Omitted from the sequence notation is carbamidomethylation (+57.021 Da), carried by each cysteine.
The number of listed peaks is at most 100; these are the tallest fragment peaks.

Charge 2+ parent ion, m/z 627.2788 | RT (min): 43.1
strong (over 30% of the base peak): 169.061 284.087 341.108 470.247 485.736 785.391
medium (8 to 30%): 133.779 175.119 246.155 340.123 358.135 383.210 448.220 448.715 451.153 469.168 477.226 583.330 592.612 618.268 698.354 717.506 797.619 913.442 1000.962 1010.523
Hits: {"AN(-nh3)DGQSDLSHAR": "leaning"}
Precursor neutral mass: 1252.543 Da
Annotation:
- b2, 169.061
- y1, 175.119
- y2, 246.155
- b3, 284.087
- b4, 341.108
- y3, 383.210
- y8-H2O 2+, 448.220
- y8-NH3 2+, 448.715
- b5-H2O, 451.153
- b5, 469.168
- y4, 470.247
- y9-NH3 2+, 477.226
- y9 2+, 485.736
- y5, 583.330
- precursor-H2O 2+, 618.268
- y6, 698.354
- y7, 785.391
- y8, 913.442

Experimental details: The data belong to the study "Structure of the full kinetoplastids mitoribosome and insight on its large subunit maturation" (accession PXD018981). The study's record names Leishmania tarentolae and Trypanosoma cruzi cruzi. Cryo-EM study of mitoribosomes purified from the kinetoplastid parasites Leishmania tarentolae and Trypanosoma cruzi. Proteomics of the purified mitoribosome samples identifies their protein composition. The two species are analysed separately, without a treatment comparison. Protease: trypsin. Acquired on Q Exactive.